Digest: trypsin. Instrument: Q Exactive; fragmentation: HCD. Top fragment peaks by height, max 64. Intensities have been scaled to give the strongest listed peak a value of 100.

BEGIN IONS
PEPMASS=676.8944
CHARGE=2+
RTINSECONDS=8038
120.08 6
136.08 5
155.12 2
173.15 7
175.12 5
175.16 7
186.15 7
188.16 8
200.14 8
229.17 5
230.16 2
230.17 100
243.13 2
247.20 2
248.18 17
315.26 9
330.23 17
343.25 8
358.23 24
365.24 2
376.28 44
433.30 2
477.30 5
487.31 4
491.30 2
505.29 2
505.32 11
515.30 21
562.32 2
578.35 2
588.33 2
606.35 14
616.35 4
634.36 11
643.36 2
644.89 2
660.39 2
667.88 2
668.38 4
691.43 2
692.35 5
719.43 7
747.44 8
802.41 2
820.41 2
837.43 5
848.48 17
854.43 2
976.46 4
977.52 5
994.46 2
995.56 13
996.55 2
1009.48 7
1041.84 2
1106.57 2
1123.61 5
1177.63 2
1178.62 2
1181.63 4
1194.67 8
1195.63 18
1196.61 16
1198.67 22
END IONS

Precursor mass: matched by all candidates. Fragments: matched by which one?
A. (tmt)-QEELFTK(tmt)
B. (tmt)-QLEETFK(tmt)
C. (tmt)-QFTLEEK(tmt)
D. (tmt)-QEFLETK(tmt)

C, (tmt)-QFTLEEK(tmt).

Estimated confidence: very high
Assignments:
mz,ion
120.08,immonium F
230.17,tag ion
330.23,a1
358.23,b1
376.28,y1
477.30,a2
487.31,y2-H2O
578.35,a3
588.33,b3-H2O
606.35,b3
616.35,y3-H2O
634.36,y3
668.38,p-NH3++
691.43,a4
719.43,b4
747.44,y4
848.48,b5
977.52,b6
995.56,y6